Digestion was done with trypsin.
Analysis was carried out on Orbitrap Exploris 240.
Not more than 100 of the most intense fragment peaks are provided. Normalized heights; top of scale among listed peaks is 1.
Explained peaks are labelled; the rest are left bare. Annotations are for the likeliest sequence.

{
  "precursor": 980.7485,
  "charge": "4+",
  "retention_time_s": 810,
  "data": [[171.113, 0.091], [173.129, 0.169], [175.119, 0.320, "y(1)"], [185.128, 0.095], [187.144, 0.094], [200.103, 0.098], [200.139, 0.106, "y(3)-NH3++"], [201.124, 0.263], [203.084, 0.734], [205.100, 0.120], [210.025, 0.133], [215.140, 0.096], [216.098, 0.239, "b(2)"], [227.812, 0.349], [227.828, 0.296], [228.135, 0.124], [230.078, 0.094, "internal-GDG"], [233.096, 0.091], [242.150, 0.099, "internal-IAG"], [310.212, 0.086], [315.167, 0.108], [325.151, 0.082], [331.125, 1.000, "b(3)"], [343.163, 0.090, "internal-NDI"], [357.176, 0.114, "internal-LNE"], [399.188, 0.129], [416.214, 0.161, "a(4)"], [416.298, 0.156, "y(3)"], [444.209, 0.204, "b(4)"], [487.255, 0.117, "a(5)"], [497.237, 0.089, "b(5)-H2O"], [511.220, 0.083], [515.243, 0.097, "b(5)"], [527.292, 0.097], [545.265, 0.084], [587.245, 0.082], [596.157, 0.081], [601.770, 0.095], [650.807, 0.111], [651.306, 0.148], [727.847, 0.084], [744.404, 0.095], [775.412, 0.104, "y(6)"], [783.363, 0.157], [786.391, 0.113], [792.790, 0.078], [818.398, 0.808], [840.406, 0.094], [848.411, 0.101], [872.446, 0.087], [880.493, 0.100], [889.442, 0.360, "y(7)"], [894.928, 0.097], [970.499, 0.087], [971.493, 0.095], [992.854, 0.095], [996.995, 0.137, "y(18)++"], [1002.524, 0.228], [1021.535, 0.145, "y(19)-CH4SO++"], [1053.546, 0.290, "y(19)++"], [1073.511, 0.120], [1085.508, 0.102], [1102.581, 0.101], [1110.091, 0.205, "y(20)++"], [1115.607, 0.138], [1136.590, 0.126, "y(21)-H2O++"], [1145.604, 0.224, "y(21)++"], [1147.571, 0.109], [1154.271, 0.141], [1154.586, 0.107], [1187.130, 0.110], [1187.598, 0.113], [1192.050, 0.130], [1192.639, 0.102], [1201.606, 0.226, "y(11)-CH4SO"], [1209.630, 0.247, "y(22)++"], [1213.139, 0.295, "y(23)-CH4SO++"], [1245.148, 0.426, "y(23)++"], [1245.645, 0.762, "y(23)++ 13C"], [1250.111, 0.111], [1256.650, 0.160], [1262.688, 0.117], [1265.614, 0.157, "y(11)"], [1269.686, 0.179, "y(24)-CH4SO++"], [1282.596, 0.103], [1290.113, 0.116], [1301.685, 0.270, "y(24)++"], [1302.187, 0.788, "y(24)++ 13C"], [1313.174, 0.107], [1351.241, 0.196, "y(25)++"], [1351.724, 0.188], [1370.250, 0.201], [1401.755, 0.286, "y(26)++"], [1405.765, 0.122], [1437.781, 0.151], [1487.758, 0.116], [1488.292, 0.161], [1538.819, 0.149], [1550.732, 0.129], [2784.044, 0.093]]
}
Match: TNDIAGDGTTTATVLAQAILNEGIKSVTAGM(+15.99)NPM(+15.99)DLKR
ID confidence: probable, 90%
Elemental formula: C163H279N47O60S2
Monoisotopic mass: 3918.9667 Da
Error: -0.5 ppm
Matched intensity: 47%
Backbone bonds with an ion: 18 of 37
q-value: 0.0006
Measured neutral mass: 3918.965 Da
Order not shown by the fragments: T1-N2, G6-A12, N21-V27, T28-M31, P33-D35, L36-K37